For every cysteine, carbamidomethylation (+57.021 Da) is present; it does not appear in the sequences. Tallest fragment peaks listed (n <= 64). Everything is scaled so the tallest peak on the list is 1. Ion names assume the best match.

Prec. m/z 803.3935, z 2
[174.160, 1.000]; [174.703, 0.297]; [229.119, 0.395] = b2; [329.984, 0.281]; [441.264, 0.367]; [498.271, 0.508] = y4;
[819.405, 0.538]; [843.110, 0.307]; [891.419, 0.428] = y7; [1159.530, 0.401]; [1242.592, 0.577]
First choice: VETNSALETYFFGK
Probability correct: 0.60
Next best: none of these (0.40)
Neutral mass: 1604.772 Da

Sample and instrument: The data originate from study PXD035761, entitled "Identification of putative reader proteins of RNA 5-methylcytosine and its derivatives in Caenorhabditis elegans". The biological material was derived from Caenorhabditis elegans. Sample conditions: material: whole worm lysate, RNA bait pulldown; time: gravid adult; medium: NGM plates with E. coli HB101. The proteins were cleaved with trypsin. The measurements were made on Q Exactive. Multiply charged fragments may be listed at their singly charged m/z, since the data were charge-deconvoluted.